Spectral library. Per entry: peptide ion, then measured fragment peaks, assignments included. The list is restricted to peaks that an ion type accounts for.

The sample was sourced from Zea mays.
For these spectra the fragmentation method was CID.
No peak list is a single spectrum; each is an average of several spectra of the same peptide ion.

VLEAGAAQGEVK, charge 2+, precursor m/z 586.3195
213.155:9% [b2]
243.129:10% [LE internal]
246.179:6% [y2]
316.167:4% [y6++]
329.142:2% [EAGA internal]
342.192:10% [b3]
375.219:3% [y3]
385.238:3% [a4]
413.233:6% [b4]
432.241:8% [y4]
452.238:3% [b5-H2O]
471.722:3% [y10-NH3++]
536.775:6% [y11++]
542.282:4% [y5-H2O]
543.268:3% [y5-NH3]
560.293:20% [y5]
631.333:40% [y6]
702.369:12% [y7]
740.378:8% [b8]
759.388:100% [y8]
813.393:8% [y9-NH3]
830.423:90% [y9]
926.445:4% [b10]
941.461:12% [y10-H2O]
959.467:96% [y10]
1072.549:11% [y11]
P(correct): 0.99